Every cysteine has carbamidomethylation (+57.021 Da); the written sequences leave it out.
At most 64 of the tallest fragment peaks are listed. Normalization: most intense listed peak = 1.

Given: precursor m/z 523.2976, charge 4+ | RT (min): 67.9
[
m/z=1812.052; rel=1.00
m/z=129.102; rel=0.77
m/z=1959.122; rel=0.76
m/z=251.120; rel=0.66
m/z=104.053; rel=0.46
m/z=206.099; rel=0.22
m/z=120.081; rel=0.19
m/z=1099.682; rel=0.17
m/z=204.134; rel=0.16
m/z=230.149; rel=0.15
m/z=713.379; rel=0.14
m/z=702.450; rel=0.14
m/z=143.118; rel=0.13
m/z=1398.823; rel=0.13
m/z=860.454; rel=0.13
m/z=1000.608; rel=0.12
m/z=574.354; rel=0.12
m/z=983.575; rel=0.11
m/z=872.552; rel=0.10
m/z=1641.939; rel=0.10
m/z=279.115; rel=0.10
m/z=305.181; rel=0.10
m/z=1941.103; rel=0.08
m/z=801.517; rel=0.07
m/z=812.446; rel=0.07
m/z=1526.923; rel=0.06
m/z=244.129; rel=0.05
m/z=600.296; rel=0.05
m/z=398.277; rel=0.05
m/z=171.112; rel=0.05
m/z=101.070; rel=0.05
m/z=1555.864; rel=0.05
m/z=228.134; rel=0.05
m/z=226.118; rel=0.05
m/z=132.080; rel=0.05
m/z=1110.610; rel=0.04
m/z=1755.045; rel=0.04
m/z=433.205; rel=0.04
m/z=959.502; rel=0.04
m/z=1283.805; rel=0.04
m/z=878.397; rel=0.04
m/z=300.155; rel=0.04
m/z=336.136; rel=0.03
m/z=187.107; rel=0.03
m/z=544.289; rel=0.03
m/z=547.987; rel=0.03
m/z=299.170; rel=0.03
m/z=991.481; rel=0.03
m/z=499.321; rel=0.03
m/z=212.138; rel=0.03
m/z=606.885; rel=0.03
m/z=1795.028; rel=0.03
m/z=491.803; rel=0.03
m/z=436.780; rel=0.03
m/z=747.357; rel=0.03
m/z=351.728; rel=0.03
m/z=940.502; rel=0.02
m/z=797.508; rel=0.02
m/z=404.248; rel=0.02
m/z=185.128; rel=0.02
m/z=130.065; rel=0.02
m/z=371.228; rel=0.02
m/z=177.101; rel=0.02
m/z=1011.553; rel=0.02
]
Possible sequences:
#1 MFGIDKDAIVQAVKGLVTKG [99%]
Elemental formula: C94H160N24O27S
Precursor mass error: +0.4 ppm
Intensity explained: 77%
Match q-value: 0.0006
From protein: Transketolase (Tkt, P40142)
Position in protein: 604-623
Protein's organism: Mus musculus
Annotation: 101.070 = imm(Q); 104.053 = imm(M); 120.081 = imm(F); 143.118 = GI-CO internal; 171.112 = GI internal; 185.128 = AI internal; 187.107 = y2-NH3; 204.134 = y2; 212.138 = TK-H2O internal; 228.134 = VQ internal; 230.149 = TK internal; 244.129 = DK internal; 251.120 = a2; 279.115 = b2; 299.170 = VQA internal; 300.155 = DAI internal; 305.181 = y3; 336.136 = b3; 351.728 = y7++; 371.228 = GLVT internal; 398.277 = VKGL internal; 404.248 = y4; 433.205 = FGID internal; 436.780 = y9++; 491.803 = y10-H2O++; 499.321 = y5-H2O; 547.987 = y16+++; 574.354 = y6; 606.885 = y12++; 702.450 = y7; 801.517 = y8; 872.552 = y9; 878.397 = b8; 983.575 = y10-NH3; 991.481 = b9; 1000.608 = y10; 1099.682 = y11; 1283.805 = y13; 1398.823 = y14; 1526.923 = y15; 1641.939 = y16; 1755.045 = y17; 1795.028 = y18-NH3; 1812.052 = y18; 1941.103 = y19-H2O; 1959.122 = y19

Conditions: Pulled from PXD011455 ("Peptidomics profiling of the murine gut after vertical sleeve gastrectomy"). The sample analysed here came from Mus musculus. Digestion: none; peptides measured without protease treatment. The peptides were measured on Q Exactive.